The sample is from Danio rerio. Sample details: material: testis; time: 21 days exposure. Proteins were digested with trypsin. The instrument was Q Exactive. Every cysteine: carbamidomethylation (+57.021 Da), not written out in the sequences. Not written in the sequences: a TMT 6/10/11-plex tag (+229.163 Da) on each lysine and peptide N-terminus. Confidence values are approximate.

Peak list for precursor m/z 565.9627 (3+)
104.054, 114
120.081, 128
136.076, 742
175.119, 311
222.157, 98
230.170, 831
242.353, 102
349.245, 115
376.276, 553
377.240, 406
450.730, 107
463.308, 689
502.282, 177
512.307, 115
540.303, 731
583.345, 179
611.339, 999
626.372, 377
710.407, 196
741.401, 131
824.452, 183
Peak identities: y1+ +K (376.276); y2+ +S (463.308); y3+ +Y (626.372); y4+ +D (741.401); b1+ +F (377.240); b2+ +Y (540.303); b3+ +A (611.339); b4+ +V (710.407); b5+ +N (824.452); a1+ (349.245); a2+ (512.307); a3+ (583.345); imm(M) (104.054); imm(F) (120.081); imm(Y) (136.076); whole tag (230.170)
Potential peptides: {"FYAVNMDYSK": "almost certain"}
Modified residues: only the fixed ones | Mass error: -4.8 ppm | Cleavages seen: 9 of 9 | Residues the ladder does not order: none